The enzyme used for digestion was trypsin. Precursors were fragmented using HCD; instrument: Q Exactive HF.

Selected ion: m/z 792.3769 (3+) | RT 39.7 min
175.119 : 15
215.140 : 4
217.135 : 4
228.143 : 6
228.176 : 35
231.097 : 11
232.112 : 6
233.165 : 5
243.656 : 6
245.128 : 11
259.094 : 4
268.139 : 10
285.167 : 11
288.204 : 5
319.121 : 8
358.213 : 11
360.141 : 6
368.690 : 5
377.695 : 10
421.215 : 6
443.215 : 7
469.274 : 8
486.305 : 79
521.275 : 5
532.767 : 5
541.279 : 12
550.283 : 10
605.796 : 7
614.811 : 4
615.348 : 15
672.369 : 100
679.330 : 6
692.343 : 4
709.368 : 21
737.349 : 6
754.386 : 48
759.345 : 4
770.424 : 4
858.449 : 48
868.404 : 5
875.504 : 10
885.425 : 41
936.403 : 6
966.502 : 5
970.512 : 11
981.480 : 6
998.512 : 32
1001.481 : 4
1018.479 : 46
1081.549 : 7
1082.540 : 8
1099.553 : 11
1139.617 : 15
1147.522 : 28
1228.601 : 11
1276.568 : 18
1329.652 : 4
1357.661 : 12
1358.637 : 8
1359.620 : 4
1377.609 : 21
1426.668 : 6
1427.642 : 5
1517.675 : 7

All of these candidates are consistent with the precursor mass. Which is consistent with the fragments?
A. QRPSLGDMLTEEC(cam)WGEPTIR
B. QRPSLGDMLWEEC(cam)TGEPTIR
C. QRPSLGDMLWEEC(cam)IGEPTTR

Candidate A, QRPSLGDMLTEEC(cam)WGEPTIR. Matched b and y ions by option: 23 for A, 13 for B and 8 for C.

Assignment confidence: very high
Peak identities:
- y1+, 175.119
- internal LT, 215.140
- internal TE, 231.097
- y4++, 243.656
- internal EE, 259.094
- b2-NH3+, 268.139
- b2+, 285.167
- y2+, 288.204
- internal TEE, 360.141
- b7-H2O++, 368.690
- b7++, 377.695
- y7-NH3++, 421.215
- b8++, 443.215
- y4-NH3+, 469.274
- y4+, 486.305
- b10-H2O++, 541.279
- b10++, 550.283
- b11-H2O++, 605.796
- y5+, 615.348
- y6+, 672.369
- b12++, 679.330
- b7+, 754.386
- b13++, 759.345
- y7+, 858.449
- b8-NH3+, 868.404
- b8+, 885.425
- b16-H2O++, 936.403
- a9+, 970.512
- b9-NH3+, 981.480
- b9+, 998.512
- y8+, 1018.479
- b10-H2O+, 1081.549
- b10-NH3+, 1082.540
- b10+, 1099.553
- y9+, 1147.522
- b11+, 1228.601
- y10+, 1276.568
- y11+, 1377.609
- b13+, 1517.675